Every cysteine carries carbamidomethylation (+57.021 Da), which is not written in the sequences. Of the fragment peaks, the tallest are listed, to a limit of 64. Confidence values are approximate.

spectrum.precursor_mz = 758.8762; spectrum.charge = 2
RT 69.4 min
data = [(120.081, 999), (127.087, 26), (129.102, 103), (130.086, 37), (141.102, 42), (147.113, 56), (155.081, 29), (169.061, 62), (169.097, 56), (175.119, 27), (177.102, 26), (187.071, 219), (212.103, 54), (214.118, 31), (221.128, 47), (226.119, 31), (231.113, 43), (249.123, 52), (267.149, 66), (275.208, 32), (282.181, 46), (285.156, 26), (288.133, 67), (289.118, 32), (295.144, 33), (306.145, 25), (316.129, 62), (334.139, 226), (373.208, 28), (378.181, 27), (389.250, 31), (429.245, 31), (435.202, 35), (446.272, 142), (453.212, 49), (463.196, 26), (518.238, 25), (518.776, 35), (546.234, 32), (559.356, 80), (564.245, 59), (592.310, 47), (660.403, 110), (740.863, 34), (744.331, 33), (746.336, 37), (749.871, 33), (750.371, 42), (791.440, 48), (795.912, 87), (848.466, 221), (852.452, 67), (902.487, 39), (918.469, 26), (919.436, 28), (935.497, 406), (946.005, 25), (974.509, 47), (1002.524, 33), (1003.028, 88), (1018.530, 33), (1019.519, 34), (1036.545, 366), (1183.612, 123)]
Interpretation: EGFFTSGMTLGNKK
How sure: confident, 99%
Modified residues: none
Calculated monoisotopic mass: 1515.7392 Da
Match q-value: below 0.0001
Neutral mass: 1515.738 Da
Order not fixed by the main ion series: E1-G2
Peak assignments: 147.11 is y1, 275.21 is y2, 389.25 is y3, 446.27 is y4, 559.36 is y5, 660.40 is y6, 791.44 is y7, 848.47 is y8, 935.50 is y9, 1036.55 is y10, 518.78 is y10++, 1183.61 is y11, 592.31 is y11++, 187.07 is b2, 334.14 is b3, 129.10 is y1-H2O, 130.09 is y1-NH3, 429.25 is y4-NH3, 918.47 is y9-NH3, 1018.53 is y10-H2O, 1019.52 is y10-NH3, 169.06 is b2-H2O, 316.13 is b3-H2O, 463.20 is b4-H2O, 564.25 is b5-H2O, 306.15 is a3, 749.87 is precursor-H2O++, 221.13 is FT-CO internal, 231.11 is FT-H2O internal, 249.12 is FT internal, 267.15 is FF-CO internal, 285.16 is LGN internal, 295.14 is FF internal, 453.21 is GFFT internal, 120.08 is immonium F, 750.37 is precursor-H2O++ M+1

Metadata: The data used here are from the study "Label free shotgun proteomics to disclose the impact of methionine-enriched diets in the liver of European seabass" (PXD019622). The sample analysed here came from Dicentrarchus labrax. The sample: material: liver; time: 85 days of feeding. Digest: trypsin. Spectrometer: Q Exactive.